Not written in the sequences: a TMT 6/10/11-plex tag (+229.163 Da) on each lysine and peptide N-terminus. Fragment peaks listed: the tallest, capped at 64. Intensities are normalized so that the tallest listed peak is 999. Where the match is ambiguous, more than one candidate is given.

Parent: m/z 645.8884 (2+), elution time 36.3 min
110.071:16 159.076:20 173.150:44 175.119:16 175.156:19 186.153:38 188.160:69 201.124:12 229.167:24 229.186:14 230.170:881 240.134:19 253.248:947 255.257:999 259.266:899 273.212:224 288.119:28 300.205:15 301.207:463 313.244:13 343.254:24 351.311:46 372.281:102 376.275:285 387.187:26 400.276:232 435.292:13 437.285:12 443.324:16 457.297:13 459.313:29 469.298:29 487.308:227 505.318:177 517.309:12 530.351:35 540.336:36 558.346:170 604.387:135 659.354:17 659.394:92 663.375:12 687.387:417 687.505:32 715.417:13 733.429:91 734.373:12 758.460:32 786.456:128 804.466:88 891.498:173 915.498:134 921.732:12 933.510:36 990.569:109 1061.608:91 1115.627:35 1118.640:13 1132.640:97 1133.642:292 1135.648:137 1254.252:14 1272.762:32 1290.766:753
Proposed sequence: AVSAEVEK
Confidence in the match: 99%
Modified residues: only the fixed ones
Chemical formula: C51[13C]8H101N11[15N]2O18
Error: +2.0 ppm
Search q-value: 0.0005
Protein's organism: Pisum sativum
Neutral mass: 1289.762 Da
Cleavage: one end was not made by the enzyme
Order not fixed by the main ion series: none
Labelled peaks:
mz,ion
230.170,whole tag
273.212,a_1
288.119,internal SAE
301.207,b_1
372.281,a_2
376.275,y_1
387.187,internal VSAE
400.276,b_2
459.313,a_3
469.298,b_3-H2O
487.308,b_3
505.318,y_2
530.351,a_4
540.336,b_4-H2O
558.346,b_4
604.387,y_3
659.394,a_5
687.387,b_5
715.417,y_4-H2O
733.429,y_4
758.460,a_6
786.456,b_6
804.466,y_5
891.498,y_6
915.498,b_7
990.569,y_7
1290.766,precursor

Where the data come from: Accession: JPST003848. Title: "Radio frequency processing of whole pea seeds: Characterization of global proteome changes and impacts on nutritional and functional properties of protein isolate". Source organism: Lathyrus oleraceus subsp. oleraceus. Sample conditions: material: seed protein isolate. Peptides were generated by digestion with trypsin. The spectra were recorded on Q Exactive.